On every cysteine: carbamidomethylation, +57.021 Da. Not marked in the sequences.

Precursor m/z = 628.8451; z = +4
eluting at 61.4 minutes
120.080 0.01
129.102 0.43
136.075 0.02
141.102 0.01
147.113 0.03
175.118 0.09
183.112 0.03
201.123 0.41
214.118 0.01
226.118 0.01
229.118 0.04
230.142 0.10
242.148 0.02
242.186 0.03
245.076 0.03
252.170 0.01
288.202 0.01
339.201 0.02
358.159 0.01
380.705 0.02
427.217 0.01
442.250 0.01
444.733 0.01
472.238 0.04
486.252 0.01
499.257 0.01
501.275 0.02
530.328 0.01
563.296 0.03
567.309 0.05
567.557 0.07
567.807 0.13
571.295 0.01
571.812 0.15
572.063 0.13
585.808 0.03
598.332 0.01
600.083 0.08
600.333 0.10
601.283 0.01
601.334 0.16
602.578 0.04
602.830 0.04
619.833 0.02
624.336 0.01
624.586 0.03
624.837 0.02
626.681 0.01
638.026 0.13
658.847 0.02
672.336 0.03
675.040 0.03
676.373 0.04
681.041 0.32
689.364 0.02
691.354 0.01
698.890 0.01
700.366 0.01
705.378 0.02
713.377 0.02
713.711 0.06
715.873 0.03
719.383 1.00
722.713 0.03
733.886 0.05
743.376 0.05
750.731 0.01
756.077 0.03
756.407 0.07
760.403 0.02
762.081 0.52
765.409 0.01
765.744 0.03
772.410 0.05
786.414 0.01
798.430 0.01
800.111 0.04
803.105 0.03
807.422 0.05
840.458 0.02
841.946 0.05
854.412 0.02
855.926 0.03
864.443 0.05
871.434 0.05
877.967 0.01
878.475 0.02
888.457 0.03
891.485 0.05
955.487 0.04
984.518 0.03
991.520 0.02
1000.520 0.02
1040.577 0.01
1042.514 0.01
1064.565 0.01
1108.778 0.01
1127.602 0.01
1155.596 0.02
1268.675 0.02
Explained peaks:
| m/z | ion |
|---|---|
| 175.118 | y1 +R |
| 230.142 | y3 2+ +QR |
| 689.364 | y5 +TE |
| 760.403 | y6 +A |
| 380.705 | y6 2+ |
| 888.457 | y7 +Q |
| 444.733 | y7 2+ |
| 501.275 | y8 2+ +L |
| 601.334 | y10 2+ +SI |
| 658.847 | y11 2+ +D |
| 715.873 | y12 2+ +N |
| 772.410 | y13 2+ +L |
| 567.309 | y14 3+ +R |
| 600.333 | y15 3+ +V |
| 638.026 | y16 3+ +I |
| 681.041 | y17 3+ +E |
| 719.383 | y18 3+ +D |
| 762.081 | y19 3+ +K |
| 571.812 | y19 4+ |
| 600.083 | y20 4+ +L |
| 229.118 | b2 +DL |
| 472.238 | b4 +KD |
| 601.283 | b5 +E |
| 756.407 | b13 2+ |
| 442.250 | y3-NH3 |
| 571.295 | y4-NH3 |
| 672.336 | y5-NH3 |
| 743.376 | y6-NH3 |
| 871.434 | y7-NH3 |
| 984.518 | y8-NH3 |
| 841.946 | y14-NH3 2+ |
| 891.485 | y15-NH3 2+ |
| 339.201 | b3-H2O |
| 691.354 | b12-NH3 2+ |
| 201.123 | a2 |
| 624.336 | precursor-H2O 4+ |
| 624.586 | precursor-NH3 4+ |
| 242.148 | int LQ |
| 242.186 | int LK |
| 245.076 | int DE |
| 358.159 | int DEI |
| 486.252 | int LKDE |
| 499.257 | int RLND |
| 572.063 | y19 4+ iso1 |
| 624.837 | precursor-NH3 4+ iso1 |
Top candidate: DLKDEIVRLNDSILQATEQRR
How sure: 99%
Lower-ranked matches: nothing close
Modified residues: none | Calculated monoisotopic mass: 2511.3405 Da | Taxon: Homo sapiens | Measured neutral mass: 2511.351 Da | Order taken from the database: S12-I13, T17-E18, Q19-R20

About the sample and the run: The sample analysed here came from Homo sapiens. The sample: clinical group: histologically normal; time: fetal; material: heart; extract: basic reversed-phase peptide fractionation; method: basic reversed-phase fractionation, LTQ Orbitrap Elite; fraction: 26. The proteins underwent trypsin digestion. These are HCD spectra.